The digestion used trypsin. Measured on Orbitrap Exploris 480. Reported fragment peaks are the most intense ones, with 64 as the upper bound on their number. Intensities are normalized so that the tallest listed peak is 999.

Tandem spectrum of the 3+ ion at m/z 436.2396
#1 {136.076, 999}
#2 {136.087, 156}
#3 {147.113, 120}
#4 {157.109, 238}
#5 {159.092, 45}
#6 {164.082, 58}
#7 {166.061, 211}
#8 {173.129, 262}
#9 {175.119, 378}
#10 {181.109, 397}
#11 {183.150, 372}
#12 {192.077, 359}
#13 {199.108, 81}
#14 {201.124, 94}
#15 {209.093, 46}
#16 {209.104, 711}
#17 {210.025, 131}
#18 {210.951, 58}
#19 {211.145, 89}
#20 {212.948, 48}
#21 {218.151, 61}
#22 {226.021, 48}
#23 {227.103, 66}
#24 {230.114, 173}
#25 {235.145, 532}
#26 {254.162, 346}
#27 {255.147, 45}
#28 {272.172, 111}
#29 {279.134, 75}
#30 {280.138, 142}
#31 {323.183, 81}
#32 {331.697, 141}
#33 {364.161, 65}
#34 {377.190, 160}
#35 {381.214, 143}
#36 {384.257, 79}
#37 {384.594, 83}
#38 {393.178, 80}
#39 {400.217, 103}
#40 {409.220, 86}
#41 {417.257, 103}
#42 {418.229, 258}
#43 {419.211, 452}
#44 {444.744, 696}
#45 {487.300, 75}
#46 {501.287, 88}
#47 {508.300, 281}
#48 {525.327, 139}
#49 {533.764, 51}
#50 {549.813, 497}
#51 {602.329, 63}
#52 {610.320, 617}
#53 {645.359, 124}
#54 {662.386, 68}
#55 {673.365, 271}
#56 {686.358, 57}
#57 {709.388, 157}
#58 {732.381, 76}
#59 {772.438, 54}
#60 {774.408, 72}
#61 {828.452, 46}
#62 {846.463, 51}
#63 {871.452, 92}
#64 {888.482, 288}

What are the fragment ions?
y1-18 at 157.11 | y1 at 175.12 | a2 at 181.11 | b2 at 209.10 | y2-18 at 254.16 | y2-17 at 255.15 | y2 at 272.17 | y5-17^2 at 323.18 | y5^2 at 331.70 | int. PEH at 364.16 | y7^2 at 444.74 | y8^2 at 501.29 | y4-17 at 508.30 | y4 at 525.33 | y9^2 at 549.81 | y5-17 at 645.36 | y5 at 662.39 | y6-17 at 774.41 | y7-17 at 871.45 | y7 at 888.48

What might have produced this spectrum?
AHPIPEHPRPR [very likely, 90%]

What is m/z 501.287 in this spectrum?
The ion y8^2 accounts for m/z 501.287: the last 8 residues (IPEHPRPR), charge 2+.

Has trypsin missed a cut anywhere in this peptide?
The peptide contains none.

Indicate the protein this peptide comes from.
Geranylgeranyl diphosphate reductase, chloroplastic (CHLRE_01g050950v5, A8HNE8), residues 334 to 344.

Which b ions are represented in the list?
b2.